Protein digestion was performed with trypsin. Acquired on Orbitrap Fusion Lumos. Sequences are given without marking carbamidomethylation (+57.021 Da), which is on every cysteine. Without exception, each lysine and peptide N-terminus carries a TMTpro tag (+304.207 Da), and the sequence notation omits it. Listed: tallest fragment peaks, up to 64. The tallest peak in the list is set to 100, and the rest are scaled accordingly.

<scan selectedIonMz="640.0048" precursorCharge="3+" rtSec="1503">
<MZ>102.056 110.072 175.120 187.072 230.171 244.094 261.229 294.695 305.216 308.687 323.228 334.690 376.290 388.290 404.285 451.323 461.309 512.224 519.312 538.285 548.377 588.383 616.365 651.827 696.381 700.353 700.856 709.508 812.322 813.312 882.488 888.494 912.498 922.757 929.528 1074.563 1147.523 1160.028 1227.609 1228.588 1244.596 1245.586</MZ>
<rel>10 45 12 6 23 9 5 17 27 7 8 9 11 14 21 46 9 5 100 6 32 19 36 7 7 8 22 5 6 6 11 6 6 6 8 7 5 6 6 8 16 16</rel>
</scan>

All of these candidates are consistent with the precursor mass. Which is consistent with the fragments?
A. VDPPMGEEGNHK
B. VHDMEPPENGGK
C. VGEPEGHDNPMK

The answer is A.

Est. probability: 0.99
Matched peaks:
519.312 b2
451.323 y1
110.072 H immonium
616.365 b3
305.216 cleaved tag
404.285 b1
588.383 y2
294.695 y2++
376.290 a1
102.056 E immonium
700.353 y10++
651.827 y9++
1074.563 y7
888.494 y5
187.072 internal-GE
512.224 internal-PPMGE